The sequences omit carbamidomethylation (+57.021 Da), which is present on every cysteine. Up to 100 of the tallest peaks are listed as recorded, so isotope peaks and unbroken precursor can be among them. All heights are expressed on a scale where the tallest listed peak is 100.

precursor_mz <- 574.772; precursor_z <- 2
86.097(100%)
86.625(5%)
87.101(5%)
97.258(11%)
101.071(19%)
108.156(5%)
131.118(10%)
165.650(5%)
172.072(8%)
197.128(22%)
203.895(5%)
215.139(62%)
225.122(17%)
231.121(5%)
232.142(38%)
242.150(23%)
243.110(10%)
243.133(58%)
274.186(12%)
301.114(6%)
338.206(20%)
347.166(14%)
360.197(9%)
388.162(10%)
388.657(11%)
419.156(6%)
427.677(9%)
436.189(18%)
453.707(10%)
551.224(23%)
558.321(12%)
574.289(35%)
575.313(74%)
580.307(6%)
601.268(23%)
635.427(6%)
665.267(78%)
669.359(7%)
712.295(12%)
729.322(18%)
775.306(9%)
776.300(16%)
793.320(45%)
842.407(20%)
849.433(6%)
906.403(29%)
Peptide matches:
#1 ELLQDGM(ox)NGR (90%)
Modified residues: oxidation on M7; Theoretical neutral mass: 1147.5292 Da; Bond coverage: 4 of 9; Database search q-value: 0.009; Observed mass: 1147.529 Da; Order not fixed by the main ion series: E1-L2, D5-N8, G9-R10
Ions assigned:
immonium L/I: 86.097
immonium L/I+i: 87.101
immonium Q: 101.071
internal NG: 172.072
a2: 215.139
b2-18: 225.122
y2: 232.142
internal LQ: 242.150
b2: 243.133
internal QDG: 301.114
b3-18: 338.206
y7-18^2: 388.162
y7-17^2: 388.657
y8^2: 453.707
y6-64: 601.268
y6: 665.267
y7-64: 729.322
y7-18: 775.306
y7-17: 776.300
y7: 793.320
y8-64: 842.407
y8: 906.403

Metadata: Digestion: trypsin. Run on Q Exactive Plus.